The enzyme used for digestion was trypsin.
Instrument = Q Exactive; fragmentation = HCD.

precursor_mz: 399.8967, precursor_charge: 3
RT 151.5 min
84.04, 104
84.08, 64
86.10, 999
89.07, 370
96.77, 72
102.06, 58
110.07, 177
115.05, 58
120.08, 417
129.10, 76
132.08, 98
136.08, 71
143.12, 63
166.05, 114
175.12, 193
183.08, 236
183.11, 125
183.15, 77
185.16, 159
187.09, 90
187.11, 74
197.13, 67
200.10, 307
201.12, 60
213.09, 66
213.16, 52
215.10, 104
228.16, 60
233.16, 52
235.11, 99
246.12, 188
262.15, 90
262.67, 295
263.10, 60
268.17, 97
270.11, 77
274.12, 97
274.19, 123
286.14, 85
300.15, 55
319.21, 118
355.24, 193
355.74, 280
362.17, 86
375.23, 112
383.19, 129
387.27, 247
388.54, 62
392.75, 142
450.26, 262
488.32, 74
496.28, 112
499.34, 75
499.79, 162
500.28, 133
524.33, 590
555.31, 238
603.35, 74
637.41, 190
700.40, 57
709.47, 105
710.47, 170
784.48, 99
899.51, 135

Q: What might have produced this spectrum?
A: AQVDFIHLVR
Est. probability: 99%

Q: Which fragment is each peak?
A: 86.10 [immonium L/I]; 524.33 [y4]; 120.08 [immonium F]; 200.10 [b2]; 262.67 [y4²⁺]; 450.26 [y7²⁺]; 387.27 [y3]; 555.31 [y9-NH3²⁺]; 183.08 [b2-NH3]; 175.12 [y1]; 637.41 [y5]; 110.07 [immonium H]; 499.79 [y8²⁺]; 185.16 [internal-LV-CO]; 392.75 [y6²⁺]; 899.51 [y7]; 274.19 [y2]; 319.21 [y5²⁺]; 84.04 [immonium Q-NH3]; 215.10 [internal-VD]; 235.11 [internal-DF-CO]; 784.48 [y6]; 362.17 [internal-VDF]; 187.11 [internal-VD-CO]; 263.10 [internal-DF]; 213.16 [internal-LV]

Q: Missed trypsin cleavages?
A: There are none.

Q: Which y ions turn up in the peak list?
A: y1, y2, y3, y4, y5, y6, y7 and y8.

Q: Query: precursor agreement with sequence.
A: Compared with the calculated m/z (399.8961), the error amounts to +1.4 ppm.